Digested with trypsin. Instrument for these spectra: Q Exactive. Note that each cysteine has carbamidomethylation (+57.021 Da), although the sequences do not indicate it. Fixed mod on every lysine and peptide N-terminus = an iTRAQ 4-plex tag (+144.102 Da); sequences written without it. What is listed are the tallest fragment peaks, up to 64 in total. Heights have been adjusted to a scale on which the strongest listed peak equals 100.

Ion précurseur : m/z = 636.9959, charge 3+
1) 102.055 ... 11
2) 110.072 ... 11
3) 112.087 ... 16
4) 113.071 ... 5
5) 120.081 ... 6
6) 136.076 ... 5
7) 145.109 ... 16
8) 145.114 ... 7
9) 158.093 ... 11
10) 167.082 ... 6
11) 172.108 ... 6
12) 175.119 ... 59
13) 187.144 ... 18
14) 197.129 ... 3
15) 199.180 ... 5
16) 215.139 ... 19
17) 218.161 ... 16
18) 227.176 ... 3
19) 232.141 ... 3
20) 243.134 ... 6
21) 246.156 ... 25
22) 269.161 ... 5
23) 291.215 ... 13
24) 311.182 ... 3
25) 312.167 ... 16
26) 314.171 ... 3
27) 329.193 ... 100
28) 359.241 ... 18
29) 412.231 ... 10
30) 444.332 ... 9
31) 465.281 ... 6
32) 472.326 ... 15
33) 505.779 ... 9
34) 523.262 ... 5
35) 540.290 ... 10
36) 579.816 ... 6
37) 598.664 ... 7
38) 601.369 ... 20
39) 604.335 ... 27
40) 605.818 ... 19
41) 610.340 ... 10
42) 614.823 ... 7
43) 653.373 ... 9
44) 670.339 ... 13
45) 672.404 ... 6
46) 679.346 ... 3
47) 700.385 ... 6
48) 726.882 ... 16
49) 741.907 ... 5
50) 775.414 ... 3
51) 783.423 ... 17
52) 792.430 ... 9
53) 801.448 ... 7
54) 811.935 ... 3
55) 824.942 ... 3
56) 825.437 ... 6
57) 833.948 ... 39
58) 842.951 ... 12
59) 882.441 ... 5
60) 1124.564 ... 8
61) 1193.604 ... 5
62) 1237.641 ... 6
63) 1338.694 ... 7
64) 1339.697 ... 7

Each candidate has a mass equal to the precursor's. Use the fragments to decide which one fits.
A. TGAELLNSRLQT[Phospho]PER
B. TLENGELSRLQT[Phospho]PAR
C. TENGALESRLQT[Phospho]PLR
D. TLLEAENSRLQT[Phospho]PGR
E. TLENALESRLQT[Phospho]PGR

Candidate D. Tally of matched b and y ions: 2 for A, 4 for B, 2 for C, 11 for D and 7 for E.

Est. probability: 0.99
What each peak is:
102.055 immonium E
112.087 immonium R-NH3
145.109 cleaved tag
158.093 y1-NH3
175.119 y1
199.180 int(LL-CO)
215.139 int(LE-CO)
218.161 a1
227.176 int(LL)
232.141 y2
243.134 int(LE)
246.156 b1
311.182 y3-H2O
312.167 y3-NH3
314.171 int(LEA)
329.193 y3
359.241 b2
412.231 y4-H3PO4
444.332 a3
472.326 b3
505.779 y9-H3PO4++
540.290 y5-H3PO4
579.816 b9++
601.369 b4
604.335 parent-H3PO4+++
605.818 y11-H3PO4++
653.373 y6-H3PO4
670.339 y12-H3PO4++
672.404 b5
700.385 b11++
726.882 y13-H3PO4++
741.907 b12-H3PO4++
801.448 b6